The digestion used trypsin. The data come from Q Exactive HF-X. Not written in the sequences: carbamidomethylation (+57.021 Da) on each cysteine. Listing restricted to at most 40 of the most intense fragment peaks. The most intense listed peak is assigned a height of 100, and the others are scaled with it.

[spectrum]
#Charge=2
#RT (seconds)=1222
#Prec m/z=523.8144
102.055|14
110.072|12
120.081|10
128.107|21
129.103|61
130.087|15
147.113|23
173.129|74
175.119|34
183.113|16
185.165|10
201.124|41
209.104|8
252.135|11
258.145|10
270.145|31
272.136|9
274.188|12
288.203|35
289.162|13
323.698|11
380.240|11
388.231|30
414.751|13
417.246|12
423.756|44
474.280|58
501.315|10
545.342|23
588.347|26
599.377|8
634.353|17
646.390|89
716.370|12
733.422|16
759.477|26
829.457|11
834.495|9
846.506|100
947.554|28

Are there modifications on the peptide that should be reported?
Modifications to report: none.

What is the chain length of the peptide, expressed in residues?
9 residues.

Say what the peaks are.
immonium E 102.055; a(2) 173.129; y(1) 175.119; b(2)-H2O 183.113; b(2) 201.124; internal-KE 258.145; b(3)-H2O 270.145; y(2) 288.203; y(5)²⁺ 323.698; y(6)²⁺ 380.240; y(7)-H2O²⁺ 414.751; y(3) 417.246; y(7)²⁺ 423.756; y(8)²⁺ 474.280; y(4) 545.342; y(5) 646.390; y(6) 759.477; y(7) 846.506; y(8) 947.554

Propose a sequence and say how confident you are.
VTSITKELR - very strong